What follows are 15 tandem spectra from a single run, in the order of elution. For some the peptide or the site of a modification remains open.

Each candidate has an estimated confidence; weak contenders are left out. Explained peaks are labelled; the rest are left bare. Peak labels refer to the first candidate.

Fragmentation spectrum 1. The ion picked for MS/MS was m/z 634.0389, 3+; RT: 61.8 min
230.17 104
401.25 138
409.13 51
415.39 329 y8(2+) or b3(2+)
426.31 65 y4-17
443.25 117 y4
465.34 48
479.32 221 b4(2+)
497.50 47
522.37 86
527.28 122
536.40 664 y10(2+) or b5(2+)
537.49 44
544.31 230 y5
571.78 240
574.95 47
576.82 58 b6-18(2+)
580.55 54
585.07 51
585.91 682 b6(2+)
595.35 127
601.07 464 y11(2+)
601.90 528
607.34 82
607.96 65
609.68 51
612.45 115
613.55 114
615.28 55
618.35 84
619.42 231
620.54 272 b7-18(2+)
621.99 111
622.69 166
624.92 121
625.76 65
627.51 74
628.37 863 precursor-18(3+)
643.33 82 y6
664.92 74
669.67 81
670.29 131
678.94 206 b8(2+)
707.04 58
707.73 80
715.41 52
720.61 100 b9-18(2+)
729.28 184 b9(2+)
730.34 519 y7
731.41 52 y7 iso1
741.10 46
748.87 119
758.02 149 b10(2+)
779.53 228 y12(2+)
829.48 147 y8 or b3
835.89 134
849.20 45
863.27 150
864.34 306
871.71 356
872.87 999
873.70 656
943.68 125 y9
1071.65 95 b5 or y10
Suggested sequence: (tmt)-LK(tmt)EQNVSVTGPNR (confidence 0.99)
Formula: C76[13C]8H144N22[15N]2O25 | Theoretical neutral mass: 1899.0944 Da | Mass error: +0.3 ppm | Species: Paratrimastix pyriformis

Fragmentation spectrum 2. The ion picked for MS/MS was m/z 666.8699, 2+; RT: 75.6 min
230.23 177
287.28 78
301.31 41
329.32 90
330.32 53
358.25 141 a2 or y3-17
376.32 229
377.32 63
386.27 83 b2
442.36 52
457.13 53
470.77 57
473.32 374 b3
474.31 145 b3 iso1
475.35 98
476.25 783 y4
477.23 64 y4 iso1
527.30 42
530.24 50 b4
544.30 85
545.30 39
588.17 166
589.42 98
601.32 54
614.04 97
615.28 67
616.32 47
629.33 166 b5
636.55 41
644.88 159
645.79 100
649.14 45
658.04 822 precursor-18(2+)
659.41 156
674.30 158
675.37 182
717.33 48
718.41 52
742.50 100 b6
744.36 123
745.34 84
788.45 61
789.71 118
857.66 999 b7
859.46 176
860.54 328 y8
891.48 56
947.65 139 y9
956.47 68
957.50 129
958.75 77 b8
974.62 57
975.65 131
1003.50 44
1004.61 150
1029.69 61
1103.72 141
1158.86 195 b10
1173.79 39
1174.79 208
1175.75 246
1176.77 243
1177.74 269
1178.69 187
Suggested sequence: (tmt)-GVSGVLDTAER (confidence 0.99)
Formula: C53[13C]4H98N15[15N]O20 | Theoretical neutral mass: 1331.7248 Da | Mass error: +0.3 ppm | Species: Paratrimastix pyriformis

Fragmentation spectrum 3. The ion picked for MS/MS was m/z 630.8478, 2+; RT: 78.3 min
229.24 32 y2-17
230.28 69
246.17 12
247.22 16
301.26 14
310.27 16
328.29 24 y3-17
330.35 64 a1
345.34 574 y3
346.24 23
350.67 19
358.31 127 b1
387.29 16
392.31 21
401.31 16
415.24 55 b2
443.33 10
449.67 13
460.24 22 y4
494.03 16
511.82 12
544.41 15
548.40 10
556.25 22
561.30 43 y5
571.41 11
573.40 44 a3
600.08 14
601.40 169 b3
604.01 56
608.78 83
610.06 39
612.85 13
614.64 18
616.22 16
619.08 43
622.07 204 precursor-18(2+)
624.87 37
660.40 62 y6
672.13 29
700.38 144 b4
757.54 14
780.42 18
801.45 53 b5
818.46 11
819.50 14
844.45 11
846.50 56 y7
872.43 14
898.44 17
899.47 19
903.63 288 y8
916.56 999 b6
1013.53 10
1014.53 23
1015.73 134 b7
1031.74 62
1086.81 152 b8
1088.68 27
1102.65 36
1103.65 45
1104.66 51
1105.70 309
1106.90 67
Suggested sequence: (tmt)-QGWVTDVAR (confidence 0.99)
Formula: C53[13C]4H90N15[15N]O16 | Theoretical neutral mass: 1259.6825 Da | Mass error: -1.2 ppm | Species: Paratrimastix pyriformis

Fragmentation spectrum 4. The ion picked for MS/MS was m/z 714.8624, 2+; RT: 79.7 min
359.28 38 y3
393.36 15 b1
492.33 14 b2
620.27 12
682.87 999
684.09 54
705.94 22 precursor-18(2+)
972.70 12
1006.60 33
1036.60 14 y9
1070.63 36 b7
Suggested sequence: (tmt)-YVQM(ox)GMDIAR (confidence 0.50) or (tmt)-YVQMGM(ox)DIAR (confidence 0.40)
Too few site-determining ions to place the modification firmly.
Species: Paratrimastix pyriformis

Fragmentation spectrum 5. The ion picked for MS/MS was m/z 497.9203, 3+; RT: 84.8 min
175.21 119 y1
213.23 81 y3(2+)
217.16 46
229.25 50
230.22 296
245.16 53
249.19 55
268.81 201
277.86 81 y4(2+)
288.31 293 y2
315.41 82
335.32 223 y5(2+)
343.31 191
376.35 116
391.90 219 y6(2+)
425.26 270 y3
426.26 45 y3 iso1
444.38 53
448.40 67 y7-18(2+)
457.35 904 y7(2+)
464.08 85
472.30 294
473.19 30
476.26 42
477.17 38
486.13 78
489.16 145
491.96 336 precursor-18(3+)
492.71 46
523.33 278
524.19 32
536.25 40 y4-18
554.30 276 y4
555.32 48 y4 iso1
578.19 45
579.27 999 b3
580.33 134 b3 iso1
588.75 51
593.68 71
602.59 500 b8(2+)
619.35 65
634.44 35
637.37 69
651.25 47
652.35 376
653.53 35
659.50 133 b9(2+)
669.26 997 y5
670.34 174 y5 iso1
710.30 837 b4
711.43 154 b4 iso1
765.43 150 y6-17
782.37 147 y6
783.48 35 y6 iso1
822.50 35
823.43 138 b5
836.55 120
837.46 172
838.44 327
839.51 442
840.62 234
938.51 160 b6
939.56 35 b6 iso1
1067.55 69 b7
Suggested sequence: (tmt)-YADMLDEHLR (confidence 0.99)
Formula: C62[13C]4H103N16[15N]O20S | Theoretical neutral mass: 1490.7391 Da | Mass error: +0.0 ppm | Species: Paratrimastix pyriformis

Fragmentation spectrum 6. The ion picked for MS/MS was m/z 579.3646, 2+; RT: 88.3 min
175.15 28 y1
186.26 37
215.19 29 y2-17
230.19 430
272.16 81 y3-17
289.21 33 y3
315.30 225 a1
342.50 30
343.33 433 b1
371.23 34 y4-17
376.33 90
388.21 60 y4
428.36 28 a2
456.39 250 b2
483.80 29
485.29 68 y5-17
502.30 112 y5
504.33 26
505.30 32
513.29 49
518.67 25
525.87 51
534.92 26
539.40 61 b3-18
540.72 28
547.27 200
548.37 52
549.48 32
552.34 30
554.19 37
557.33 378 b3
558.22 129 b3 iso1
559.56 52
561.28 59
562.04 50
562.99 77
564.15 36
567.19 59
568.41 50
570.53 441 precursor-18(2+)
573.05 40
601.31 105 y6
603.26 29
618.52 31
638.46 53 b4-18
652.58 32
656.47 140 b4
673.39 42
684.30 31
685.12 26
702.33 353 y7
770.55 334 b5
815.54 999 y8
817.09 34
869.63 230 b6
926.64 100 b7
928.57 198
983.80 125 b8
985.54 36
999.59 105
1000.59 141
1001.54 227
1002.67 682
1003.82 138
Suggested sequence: (tmt)-IITVNVGGR (confidence 0.99)
Formula: C48[13C]4H93N14[15N]O14 | Theoretical neutral mass: 1156.7131 Da | Mass error: +1.3 ppm

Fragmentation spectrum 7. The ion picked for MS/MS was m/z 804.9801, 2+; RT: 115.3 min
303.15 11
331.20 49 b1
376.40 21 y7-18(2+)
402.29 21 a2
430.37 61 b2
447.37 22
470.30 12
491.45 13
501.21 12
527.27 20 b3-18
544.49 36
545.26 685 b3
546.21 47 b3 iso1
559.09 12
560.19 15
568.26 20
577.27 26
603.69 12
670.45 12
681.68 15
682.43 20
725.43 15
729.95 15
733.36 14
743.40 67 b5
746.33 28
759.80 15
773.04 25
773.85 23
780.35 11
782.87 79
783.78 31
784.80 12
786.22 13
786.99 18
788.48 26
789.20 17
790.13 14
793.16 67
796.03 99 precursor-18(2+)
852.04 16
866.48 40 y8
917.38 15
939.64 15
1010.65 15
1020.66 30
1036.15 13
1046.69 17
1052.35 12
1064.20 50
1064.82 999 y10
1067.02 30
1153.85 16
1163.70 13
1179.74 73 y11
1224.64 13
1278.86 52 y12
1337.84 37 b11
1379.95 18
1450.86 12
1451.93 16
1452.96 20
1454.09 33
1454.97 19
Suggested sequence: (tmt)-TVDPTPVLTALPR (confidence 0.99)
Formula: C70[13C]4H126N17[15N]O21 | Theoretical neutral mass: 1607.9449 Da | Mass error: +0.4 ppm | Species: Paratrimastix pyriformis

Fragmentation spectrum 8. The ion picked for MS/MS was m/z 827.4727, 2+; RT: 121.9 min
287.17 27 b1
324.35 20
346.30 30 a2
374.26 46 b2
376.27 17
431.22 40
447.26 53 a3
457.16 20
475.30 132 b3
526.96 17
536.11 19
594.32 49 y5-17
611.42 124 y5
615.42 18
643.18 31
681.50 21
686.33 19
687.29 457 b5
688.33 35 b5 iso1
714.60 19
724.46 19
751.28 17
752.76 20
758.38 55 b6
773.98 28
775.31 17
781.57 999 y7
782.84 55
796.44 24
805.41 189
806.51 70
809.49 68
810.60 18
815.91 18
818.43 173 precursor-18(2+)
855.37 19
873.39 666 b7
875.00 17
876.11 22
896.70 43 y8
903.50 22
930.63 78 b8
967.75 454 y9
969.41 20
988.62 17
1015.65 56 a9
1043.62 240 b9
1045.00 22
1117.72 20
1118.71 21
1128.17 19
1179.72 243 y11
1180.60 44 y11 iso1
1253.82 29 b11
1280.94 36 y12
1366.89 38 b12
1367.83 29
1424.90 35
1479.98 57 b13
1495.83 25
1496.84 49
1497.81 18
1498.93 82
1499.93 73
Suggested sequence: (tmt)-GSTPDADGLPLLLR (confidence 0.99)
Formula: C70[13C]4H125N18[15N]O23 | Theoretical neutral mass: 1652.9300 Da | Mass error: +0.5 ppm | Species: Paratrimastix pyriformis

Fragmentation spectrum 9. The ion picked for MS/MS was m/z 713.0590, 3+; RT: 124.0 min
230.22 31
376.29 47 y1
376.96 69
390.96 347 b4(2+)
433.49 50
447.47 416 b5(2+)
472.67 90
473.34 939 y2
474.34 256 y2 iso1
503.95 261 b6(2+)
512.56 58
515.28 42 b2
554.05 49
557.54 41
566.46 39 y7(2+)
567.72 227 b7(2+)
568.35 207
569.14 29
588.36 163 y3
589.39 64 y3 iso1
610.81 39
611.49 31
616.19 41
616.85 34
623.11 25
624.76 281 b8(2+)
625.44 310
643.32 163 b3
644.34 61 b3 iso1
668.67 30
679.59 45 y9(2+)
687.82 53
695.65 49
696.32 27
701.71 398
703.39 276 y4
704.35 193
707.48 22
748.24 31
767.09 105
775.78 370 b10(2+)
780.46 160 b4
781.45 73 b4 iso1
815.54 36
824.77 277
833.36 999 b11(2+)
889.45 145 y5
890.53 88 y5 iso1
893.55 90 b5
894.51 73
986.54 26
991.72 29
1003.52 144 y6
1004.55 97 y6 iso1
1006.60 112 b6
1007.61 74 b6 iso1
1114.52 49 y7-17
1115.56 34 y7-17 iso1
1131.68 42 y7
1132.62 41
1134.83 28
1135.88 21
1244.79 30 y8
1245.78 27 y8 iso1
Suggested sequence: (tmt)-WVQHLLQNWDDPK(tmt) (confidence 0.99)
Formula: C94[13C]8H151N23[15N]2O25 | Theoretical neutral mass: 2136.1522 Da | Mass error: +1.4 ppm | Species: Paratrimastix pyriformis

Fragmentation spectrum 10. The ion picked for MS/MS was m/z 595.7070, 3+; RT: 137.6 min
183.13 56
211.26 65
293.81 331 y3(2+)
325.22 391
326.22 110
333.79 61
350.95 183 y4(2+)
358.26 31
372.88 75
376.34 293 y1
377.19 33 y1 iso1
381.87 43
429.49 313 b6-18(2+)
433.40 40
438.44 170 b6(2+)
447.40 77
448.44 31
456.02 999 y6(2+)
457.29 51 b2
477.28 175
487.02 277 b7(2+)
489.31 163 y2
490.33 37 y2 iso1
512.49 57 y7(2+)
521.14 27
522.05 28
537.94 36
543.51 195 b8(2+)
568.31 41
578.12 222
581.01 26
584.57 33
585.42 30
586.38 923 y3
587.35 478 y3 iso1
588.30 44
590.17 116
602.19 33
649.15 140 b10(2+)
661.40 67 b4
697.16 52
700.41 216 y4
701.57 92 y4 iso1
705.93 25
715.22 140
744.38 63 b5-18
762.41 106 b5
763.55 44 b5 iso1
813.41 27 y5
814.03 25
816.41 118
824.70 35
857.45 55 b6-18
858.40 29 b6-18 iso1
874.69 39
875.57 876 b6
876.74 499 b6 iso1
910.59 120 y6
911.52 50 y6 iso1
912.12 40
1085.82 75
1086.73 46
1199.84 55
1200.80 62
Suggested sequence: (tmt)-QVGFTLPLNPLK(tmt) (confidence 0.99)
Formula: C79[13C]8H143N17[15N]2O20 | Theoretical neutral mass: 1784.0966 Da | Mass error: +1.4 ppm | Species: Paratrimastix pyriformis

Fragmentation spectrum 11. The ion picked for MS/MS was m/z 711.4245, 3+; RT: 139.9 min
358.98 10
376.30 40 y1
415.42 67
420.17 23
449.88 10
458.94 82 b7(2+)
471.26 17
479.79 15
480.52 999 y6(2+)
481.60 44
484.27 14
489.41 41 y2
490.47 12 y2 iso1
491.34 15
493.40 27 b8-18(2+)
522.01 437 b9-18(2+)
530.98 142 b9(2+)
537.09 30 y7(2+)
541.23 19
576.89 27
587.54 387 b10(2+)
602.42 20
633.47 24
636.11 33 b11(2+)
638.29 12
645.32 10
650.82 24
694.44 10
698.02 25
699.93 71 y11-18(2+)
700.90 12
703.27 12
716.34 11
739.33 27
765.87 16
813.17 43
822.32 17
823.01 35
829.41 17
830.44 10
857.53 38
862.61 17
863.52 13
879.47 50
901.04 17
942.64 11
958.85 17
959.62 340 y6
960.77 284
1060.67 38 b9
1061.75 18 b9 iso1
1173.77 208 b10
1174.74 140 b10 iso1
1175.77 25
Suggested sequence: (tmt)-MVNAALSSGLPPYLIK(tmt) (confidence 0.99)
Formula: C93[13C]8H168N20[15N]2O25S | Theoretical neutral mass: 2131.2481 Da | Mass error: +1.7 ppm | Species: Paratrimastix pyriformis

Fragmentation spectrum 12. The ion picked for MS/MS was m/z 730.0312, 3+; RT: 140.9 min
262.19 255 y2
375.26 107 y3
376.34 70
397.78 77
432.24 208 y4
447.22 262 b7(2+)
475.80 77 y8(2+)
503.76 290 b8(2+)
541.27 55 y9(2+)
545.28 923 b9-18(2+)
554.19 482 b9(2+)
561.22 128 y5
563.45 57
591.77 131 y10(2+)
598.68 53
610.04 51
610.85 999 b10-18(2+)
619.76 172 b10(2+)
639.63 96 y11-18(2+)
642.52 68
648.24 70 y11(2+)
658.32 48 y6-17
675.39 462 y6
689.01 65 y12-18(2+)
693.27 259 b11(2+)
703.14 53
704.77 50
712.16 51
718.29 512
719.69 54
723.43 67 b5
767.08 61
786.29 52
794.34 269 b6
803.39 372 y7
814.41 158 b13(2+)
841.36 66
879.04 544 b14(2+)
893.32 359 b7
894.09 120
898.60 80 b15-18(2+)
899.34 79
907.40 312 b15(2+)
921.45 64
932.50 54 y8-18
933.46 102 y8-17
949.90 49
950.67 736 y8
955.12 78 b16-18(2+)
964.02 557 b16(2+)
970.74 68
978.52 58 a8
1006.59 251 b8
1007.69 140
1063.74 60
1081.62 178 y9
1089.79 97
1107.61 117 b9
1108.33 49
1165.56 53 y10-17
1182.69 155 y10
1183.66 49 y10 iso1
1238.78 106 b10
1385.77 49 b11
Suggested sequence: (tmt)-GMSSMAVLTMFQNEGISR (confidence 0.99)
Formula: C89[13C]4H155N24[15N]O29S3 | Theoretical neutral mass: 2187.0689 Da | Mass error: +1.3 ppm | Species: Paratrimastix pyriformis

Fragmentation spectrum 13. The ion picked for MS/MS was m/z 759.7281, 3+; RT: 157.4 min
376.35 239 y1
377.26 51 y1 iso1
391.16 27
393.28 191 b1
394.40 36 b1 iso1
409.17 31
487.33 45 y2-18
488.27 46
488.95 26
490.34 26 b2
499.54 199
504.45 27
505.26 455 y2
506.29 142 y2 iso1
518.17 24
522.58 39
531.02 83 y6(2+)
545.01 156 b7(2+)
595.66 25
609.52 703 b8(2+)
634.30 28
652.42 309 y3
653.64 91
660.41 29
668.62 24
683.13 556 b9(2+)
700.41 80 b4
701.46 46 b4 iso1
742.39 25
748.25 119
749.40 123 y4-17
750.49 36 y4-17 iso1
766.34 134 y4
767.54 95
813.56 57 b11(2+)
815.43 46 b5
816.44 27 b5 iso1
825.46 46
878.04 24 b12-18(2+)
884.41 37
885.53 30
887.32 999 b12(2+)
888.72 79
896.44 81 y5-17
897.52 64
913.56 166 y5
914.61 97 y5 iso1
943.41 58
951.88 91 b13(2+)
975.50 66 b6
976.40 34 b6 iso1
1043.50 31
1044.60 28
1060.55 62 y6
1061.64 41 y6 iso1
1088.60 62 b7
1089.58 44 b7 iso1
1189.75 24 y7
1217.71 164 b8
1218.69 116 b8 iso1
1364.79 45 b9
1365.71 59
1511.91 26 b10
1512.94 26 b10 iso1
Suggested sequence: (tmt)-YPPIDC(cam)LEFFNFEK(tmt) (confidence 0.99)
Formula: C103[13C]8H159N19[15N]2O28S | Theoretical neutral mass: 2276.1593 Da | Mass error: +1.4 ppm | Species: Paratrimastix pyriformis

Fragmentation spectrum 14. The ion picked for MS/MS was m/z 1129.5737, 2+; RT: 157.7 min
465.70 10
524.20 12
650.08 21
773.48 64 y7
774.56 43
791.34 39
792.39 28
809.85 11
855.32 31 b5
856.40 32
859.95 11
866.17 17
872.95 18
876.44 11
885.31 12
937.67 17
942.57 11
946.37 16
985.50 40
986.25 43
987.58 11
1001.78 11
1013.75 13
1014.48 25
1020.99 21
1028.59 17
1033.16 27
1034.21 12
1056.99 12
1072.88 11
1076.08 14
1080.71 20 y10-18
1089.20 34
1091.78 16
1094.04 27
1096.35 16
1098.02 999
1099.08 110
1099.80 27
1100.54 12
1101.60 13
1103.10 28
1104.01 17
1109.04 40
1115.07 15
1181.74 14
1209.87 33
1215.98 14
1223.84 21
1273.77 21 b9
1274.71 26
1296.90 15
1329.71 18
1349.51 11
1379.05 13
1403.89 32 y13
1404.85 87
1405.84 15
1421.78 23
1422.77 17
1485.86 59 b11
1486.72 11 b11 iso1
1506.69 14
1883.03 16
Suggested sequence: (tmt)-M(ox)FSEDGTFLPDAFGPLLR (confidence 0.90)
Formula: C101[13C]4H157N22[15N]O30S | Theoretical neutral mass: 2257.1292 Da | Mass error: +1.6 ppm | Species: Paratrimastix pyriformis

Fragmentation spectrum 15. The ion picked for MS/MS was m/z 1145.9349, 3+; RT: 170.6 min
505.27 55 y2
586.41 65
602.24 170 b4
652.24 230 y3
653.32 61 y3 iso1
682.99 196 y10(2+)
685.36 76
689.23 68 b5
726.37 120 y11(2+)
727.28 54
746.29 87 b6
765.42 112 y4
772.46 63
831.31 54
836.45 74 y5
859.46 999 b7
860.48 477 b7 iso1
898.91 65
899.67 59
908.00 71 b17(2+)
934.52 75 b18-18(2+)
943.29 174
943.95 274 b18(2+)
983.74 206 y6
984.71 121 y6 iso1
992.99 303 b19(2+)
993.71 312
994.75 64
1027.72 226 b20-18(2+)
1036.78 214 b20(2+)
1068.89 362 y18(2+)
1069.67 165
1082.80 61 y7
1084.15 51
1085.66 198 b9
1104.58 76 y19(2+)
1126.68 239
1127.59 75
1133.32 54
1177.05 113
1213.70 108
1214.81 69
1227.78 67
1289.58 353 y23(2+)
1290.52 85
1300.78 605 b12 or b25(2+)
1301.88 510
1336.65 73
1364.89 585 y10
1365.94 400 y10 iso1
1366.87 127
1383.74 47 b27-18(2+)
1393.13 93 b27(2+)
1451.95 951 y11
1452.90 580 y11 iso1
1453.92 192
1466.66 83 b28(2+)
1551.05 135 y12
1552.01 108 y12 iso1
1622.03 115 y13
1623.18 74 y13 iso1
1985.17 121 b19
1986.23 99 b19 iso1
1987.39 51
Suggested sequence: (tmt)-SDAVSGLPESGAPC(cam)GSLAVSPNAVFALFEK(tmt) (confidence 0.99)
Formula: C147[13C]8H245N35[15N]2O48S | Theoretical neutral mass: 3434.7798 Da | Mass error: +0.9 ppm | Species: Paratrimastix pyriformis

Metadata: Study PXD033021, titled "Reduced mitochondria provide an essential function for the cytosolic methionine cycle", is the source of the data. Organism(s): Paratrimastix pyriformis. The sample: material: cells; tmt channels: differential centrifugation subcellular fractions (LOPIT). For digestion, trypsin was used. Spectra were recorded on Orbitrap Fusion using CID fragmentation. Fragment tolerance: 0.5 m/z.